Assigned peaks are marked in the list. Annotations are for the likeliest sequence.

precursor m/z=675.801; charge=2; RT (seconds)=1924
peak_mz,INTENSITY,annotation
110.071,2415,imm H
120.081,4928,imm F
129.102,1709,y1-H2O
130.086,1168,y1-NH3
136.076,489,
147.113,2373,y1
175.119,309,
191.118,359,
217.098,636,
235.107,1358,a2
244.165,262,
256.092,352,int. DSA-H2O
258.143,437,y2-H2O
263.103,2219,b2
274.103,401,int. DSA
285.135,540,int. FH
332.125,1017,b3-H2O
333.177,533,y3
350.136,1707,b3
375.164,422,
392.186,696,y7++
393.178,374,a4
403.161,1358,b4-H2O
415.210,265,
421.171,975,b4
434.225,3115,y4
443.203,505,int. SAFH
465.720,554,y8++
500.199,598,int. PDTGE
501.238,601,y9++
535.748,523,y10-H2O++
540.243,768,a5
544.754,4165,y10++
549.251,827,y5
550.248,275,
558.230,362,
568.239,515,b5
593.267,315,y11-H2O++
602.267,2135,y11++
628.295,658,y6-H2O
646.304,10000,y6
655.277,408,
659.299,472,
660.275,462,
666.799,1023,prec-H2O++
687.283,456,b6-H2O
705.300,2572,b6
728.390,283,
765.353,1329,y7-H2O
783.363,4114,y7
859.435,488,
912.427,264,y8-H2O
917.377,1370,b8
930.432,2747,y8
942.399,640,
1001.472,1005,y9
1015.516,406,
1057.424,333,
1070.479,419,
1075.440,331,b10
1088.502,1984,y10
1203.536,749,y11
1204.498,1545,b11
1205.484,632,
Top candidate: FDSAFHPDTGEK [99%]
Chemical formula: C60H83N15O21; Matched intensity: 90%; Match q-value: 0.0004; Precursor neutral mass: 1349.587 Da; Termini: one end was not made by the enzyme

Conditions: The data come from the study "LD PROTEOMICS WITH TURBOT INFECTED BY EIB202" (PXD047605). Derived from Scophthalmus maximus. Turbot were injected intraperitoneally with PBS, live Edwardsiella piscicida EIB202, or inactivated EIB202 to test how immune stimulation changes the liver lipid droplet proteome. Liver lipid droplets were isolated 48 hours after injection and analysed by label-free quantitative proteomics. Peptides were generated by digestion with trypsin. Setup: Q Exactive HF, HCD.